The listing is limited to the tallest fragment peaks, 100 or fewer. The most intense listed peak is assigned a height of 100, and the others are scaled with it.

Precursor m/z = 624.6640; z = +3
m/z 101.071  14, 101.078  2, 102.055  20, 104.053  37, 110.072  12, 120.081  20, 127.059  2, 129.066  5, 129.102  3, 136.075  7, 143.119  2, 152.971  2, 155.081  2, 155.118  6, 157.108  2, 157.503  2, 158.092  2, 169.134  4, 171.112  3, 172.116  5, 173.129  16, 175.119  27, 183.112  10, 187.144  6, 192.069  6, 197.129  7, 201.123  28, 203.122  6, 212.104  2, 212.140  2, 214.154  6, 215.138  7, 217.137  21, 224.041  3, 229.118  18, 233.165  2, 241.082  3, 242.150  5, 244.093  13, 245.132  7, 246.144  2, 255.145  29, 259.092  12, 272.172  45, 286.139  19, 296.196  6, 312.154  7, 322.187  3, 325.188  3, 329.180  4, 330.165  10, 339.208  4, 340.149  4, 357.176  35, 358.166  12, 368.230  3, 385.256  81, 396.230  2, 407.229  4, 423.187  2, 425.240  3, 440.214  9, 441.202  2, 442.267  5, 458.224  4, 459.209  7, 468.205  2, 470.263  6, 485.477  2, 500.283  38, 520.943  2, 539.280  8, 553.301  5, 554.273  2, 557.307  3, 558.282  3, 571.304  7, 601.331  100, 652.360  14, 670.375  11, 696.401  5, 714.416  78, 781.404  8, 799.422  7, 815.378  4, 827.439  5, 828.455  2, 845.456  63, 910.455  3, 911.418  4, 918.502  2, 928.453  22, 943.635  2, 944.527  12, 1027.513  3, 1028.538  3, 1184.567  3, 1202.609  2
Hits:
- LDQITVEEVMLTDIPR - 0.99
Formula: C81H138N20O28S | Calculated monoisotopic mass: 1870.9710 Da | Bond coverage: 14 of 15 | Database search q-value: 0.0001 | From protein: Cyclic di-AMP receptor B (darB, O31698) | Species: Bacillus subtilis | Order not fixed by the main ion series: L1-D2
Matched peaks: 175.119 (y1+) | 272.172 (y2+) | 385.256 (y3+) | 500.283 (y4+) | 601.331 (y5+) | 714.416 (y6+) | 845.456 (y7+) | 944.527 (y8+) | 1202.609 (y10+) | 229.118 (b2+) | 357.176 (b3+) | 470.263 (b4+) | 571.304 (b5+) | 670.375 (b6+) | 799.422 (b7+) | 928.453 (b8+) | 157.108 (y1-H2O+) | 158.092 (y1-NH3+) | 255.145 (y2-NH3+) | 368.230 (y3-NH3+) | 696.401 (y6-H2O+) | 827.439 (y7-H2O+) | 340.149 (b3-NH3+) | 553.301 (b5-H2O+) | 652.360 (b6-H2O+) | 781.404 (b7-H2O+) | 910.455 (b8-H2O+) | 201.123 (a2+) | 329.180 (a3+) | 442.267 (a4+) | 187.144 (int(IT-CO)) | 197.129 (int(IT-H2O)) | 214.154 (int(QI-CO)) | 215.138 (int(IT)) | 217.137 (int(ML-CO)) | 241.082 (int(EE-H2O)) | 242.150 (int(QI)) | 244.093 (int(DQ)) | 245.132 (int(ML)) | 259.092 (int(EE)) | 312.154 (int(TVE-H2O)) | 330.165 (int(TVE)) | 458.224 (int(DQIT)) | 459.209 (int(TVEE)) | 101.071 (imm. Q) | 102.055 (imm. E) | 104.053 (imm. M)

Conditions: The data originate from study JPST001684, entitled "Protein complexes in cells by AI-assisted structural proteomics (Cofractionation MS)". Sample from Bacillus subtilis subsp. subtilis str. 168. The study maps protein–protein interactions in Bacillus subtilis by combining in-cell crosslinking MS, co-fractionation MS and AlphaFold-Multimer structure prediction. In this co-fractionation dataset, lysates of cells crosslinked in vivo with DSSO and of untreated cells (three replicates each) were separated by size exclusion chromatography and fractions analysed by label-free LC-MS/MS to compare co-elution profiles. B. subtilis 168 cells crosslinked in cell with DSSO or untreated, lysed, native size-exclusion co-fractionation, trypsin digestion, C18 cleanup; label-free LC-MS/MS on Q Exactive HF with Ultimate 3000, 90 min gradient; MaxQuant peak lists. Recorded for this sample: strain: 168. The enzyme used for digestion was trypsin.